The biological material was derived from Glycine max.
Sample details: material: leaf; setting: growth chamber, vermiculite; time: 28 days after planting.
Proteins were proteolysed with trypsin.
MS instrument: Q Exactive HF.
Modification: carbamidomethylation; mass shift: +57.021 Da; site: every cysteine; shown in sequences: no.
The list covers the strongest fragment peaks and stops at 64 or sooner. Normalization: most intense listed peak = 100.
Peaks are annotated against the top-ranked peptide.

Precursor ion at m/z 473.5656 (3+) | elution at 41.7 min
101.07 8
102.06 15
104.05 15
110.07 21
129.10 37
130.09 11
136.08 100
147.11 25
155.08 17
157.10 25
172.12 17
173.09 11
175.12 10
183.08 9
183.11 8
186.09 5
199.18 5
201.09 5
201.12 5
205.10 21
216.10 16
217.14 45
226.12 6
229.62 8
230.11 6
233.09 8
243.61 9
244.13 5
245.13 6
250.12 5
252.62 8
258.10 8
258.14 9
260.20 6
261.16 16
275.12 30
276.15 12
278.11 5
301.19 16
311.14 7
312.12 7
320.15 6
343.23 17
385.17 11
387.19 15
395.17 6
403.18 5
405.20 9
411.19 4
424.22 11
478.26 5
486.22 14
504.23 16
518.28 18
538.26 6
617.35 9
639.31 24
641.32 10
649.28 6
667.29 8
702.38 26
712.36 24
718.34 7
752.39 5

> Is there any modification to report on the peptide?
Nope.

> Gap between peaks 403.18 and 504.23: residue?
Spacing 101.05 -> threonine (T), residue mass 101.05.

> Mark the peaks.
y1 147.11 | y2 261.16 | y3 424.22 | y4 538.26 | y5 639.31 | y6 752.39 | b2 275.12 | b3 403.18 | b4 504.23 | b4²⁺ 252.62 | b5 667.29 | y1-H2O 129.10 | y1-NH3 130.09 | y2-NH3 244.13 | b3-H2O 385.17 | b4-H2O 486.22 | b4-H2O²⁺ 243.61 | b5-H2O 649.28 | immonium Q 101.07 | immonium H 110.07 | immonium Y 136.08

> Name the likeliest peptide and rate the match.
HHQTYITNYNK 0.99